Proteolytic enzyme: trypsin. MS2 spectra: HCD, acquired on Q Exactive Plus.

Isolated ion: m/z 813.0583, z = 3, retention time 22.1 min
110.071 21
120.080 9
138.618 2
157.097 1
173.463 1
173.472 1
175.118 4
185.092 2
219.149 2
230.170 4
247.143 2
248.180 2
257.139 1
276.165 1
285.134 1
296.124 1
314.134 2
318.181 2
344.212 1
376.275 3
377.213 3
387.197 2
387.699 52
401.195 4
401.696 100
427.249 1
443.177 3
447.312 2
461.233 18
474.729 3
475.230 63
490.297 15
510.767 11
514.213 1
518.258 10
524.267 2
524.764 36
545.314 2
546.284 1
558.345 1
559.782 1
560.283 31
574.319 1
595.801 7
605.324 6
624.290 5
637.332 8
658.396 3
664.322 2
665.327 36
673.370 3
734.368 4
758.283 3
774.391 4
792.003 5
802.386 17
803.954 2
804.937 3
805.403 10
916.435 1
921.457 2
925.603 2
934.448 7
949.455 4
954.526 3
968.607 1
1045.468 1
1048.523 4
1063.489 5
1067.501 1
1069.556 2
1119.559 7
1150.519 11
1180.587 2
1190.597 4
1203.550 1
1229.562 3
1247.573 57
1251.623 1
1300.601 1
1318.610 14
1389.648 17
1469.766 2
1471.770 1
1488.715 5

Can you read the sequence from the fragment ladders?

The precursor, m/z 813.0583 with charge state 3+, has neutral mass 2436.153 Da.

y series, C-terminal end first, starting from the mass of water plus a proton (19.018):
y1 175.118: +156.100 = R
y2 276.165: +101.047 = T
y3 377.213: +101.048 = T
y4 490.297: +113.084 = L/I
y5 605.324: +115.027 = D
y6 734.368: +129.044 = E
y7 805.403: +71.035 = A
y8 934.448: +129.045 = E
y9 1063.489: +129.041 = E
y10 1150.519: +87.030 = S
y11 1247.573: +97.054 = P
y12 1318.610: +71.037 = A
y13 1389.648: +71.038 = A
y14 1488.715: +99.067 = V
From the final y ion to the full peptide (MH+): 948.45 = a gap, left open

b ions, from the N-terminus, starting at a proton (1.007):
b(n) 518.258: +517.251 = a gap that may be C(+57.02) + Q, after taking off the terminal +229.16 (this step gives no order)
b(n) 665.327: +147.069 = F
b(n) 802.386: +137.059 = H
b(n) 949.455: +147.069 = F
b(n) 1048.523: +99.068 = V
b(n) 1119.559: +71.036 = A
b(n) 1190.597: +71.038 = A

Sequence with mass gaps: [517.251]FHFVAAPSEEAEDLTTR. Any L could be I.

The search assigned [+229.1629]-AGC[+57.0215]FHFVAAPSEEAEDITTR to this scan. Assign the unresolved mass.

Gap 517.251 -> [+229.1629]-AGC[+57.0215] (517.252)
The whole peptide comes to 2436.158 Da, against 2436.153 measured.

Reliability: 0.99
Fragment assignments:
m/z 110.071: imm H
m/z 120.080: imm F
m/z 157.097: internal-PS-CO
m/z 175.118: y1
m/z 185.092: internal-PS
m/z 219.149: internal-FV-CO
m/z 230.170: whole tag
m/z 247.143: internal-FV
m/z 257.139: internal-FH-CO
m/z 276.165: y2
m/z 285.134: internal-FH
m/z 296.124: internal-PSE-H2O
m/z 314.134: internal-PSE
m/z 318.181: internal-FVA
m/z 377.213: y3
m/z 401.696: b5²⁺
m/z 443.177: internal-PSEE
m/z 475.230: b6²⁺
m/z 490.297: y4
m/z 514.213: internal-PSEEA
m/z 518.258: b3
m/z 524.764: b7²⁺
m/z 560.283: b8²⁺
m/z 595.801: b9²⁺
m/z 605.324: y5
m/z 624.290: y11²⁺
m/z 637.332: a4
m/z 665.327: b4
m/z 734.368: y6
m/z 774.391: a5
m/z 802.386: b5
m/z 805.403: y7
m/z 916.435: y8-H2O
m/z 921.457: a6
m/z 934.448: y8
m/z 949.455: b6
m/z 1048.523: b7
m/z 1063.489: y9
m/z 1119.559: b8
m/z 1150.519: y10
m/z 1190.597: b9
m/z 1229.562: y11-H2O
m/z 1247.573: y11
m/z 1300.601: y12-H2O
m/z 1318.610: y12
m/z 1389.648: y13
m/z 1488.715: y14